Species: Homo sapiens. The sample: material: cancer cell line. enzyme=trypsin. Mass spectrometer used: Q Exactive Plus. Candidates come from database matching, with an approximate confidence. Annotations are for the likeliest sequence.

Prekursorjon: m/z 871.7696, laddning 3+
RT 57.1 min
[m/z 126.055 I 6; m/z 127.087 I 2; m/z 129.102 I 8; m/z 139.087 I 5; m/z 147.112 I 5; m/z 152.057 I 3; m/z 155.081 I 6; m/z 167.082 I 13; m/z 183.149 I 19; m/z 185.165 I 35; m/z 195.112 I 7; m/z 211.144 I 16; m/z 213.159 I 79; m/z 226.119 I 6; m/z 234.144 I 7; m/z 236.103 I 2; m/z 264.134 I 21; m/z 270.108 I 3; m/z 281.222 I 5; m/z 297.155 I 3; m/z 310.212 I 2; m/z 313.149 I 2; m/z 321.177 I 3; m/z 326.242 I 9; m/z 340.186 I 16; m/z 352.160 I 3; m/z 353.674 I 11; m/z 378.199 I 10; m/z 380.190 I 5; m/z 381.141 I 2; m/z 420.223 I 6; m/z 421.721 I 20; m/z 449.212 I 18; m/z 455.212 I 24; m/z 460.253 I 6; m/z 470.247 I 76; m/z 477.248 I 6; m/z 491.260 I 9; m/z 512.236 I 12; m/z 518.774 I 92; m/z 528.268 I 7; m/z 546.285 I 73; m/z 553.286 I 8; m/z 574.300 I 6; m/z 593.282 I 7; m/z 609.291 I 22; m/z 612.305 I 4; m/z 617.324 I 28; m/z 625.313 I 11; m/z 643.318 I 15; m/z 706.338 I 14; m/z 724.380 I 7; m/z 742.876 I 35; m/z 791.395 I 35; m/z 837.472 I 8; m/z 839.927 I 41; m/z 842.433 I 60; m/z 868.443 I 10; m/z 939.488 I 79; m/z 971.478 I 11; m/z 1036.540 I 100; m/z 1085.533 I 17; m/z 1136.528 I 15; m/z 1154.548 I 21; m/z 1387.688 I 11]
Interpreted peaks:
127.087 → GP-CO internal
129.102 → y1-H2O
147.112 → y1
155.081 → GP internal
183.149 → IP-CO internal
185.165 → a2
195.112 → PP internal
211.144 → IP internal
213.159 → b2
226.119 → PQ internal
234.144 → y2
270.108 → DGP internal
297.155 → PQA internal
313.149 → PAGS internal
321.177 → y3
326.242 → b3
340.186 → PLE internal
378.199 → y4
380.190 → PPAN internal
420.223 → PPPQ internal
421.721 → y9 2+
455.212 → PLED internal
460.253 → PPPPA internal
470.247 → y10 2+
477.248 → PPPAN internal
491.260 → PPPQA internal
512.236 → PLEDG internal
518.774 → y11 2+
546.285 → y6
553.286 → y12-H3PO4 2+
574.300 → PPPPAN internal
609.291 → PLEDGP internal
617.324 → y7
742.876 → y16-H3PO4 2+
837.472 → b8
839.927 → y18-H3PO4 2+
842.433 → y9
868.443 → y19-H3PO4 2+
939.488 → y10
1036.540 → y11
1387.688 → y15-H3PO4
Peptide call: VLIPLEDGPPPPANS[Phospho]PPPQAPAGSSK (0.99)
PTMs: phosphorylation on S15
Formula: C114H182N29O39P
Monoisotopic mass: 2612.2887 Da
Precursor mass error: -0.7 ppm
Intensity explained: 79%
Bond coverage: 12 of 25
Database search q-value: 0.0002
Protein: Ras-related protein Rab-44 (RAB44, Q7Z6P3)
Position in protein: 495-520
Protein's organism: Homo sapiens
Order not shown by the fragments: V1-L2, P4-G8, P9-S15, P18-Q19, P21-A22